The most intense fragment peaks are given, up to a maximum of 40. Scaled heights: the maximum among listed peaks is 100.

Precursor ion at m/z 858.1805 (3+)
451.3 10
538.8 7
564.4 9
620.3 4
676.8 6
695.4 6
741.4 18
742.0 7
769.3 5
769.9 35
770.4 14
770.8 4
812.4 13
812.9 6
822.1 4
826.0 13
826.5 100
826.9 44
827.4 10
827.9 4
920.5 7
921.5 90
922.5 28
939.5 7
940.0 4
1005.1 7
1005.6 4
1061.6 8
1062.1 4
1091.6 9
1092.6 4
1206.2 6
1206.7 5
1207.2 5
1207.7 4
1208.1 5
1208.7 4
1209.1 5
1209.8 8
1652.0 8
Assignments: 451.3: y1 | 538.8: b4^2 | 564.4: y2 | 620.3: b5^2 | 676.8: b6^2 | 695.4: y3 | 741.4: b7^2 | 769.9: b8^2 | 826.5: b9^2 | 921.5: y5 | 922.5: y5 M+1 | 939.5: b11^2 | 1005.1: b12^2 | 1061.6: b13^2 | 1091.6: y7 | 1092.6: y7 M+1 | 1652.0: b9
Top candidate: [TMTpro]-LK[TMTpro]PEYLEGLPEMLK[TMTpro]
Posterior probability: 0.99
Modified residues: a TMTpro tag on the N-terminus, a TMTpro tag on K2 and a TMTpro tag on K14
Elemental formula: C101[13C]21H201N19[15N]6O31S
Theoretical neutral mass: 2571.5168 Da
Precursor error: +1.1 ppm
Explained intensity: 66%
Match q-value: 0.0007
Neutral mass: 2571.520 Da

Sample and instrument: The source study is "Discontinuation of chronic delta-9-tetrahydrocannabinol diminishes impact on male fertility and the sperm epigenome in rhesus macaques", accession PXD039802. Biological source: Macaca mulatta. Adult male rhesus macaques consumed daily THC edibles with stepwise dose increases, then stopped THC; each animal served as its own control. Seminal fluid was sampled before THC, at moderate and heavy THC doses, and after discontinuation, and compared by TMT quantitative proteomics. Sample details: run type: fraction series; material: seminal fluid; mixed conditions: pre-THC, moderate THC, heavy THC and post-discontinuation samples plus pooled reference. Protein cleavage by trypsin. Mass spectrometer used: Orbitrap Fusion. Fragment masses are of low resolution, good to about 0.5 m/z.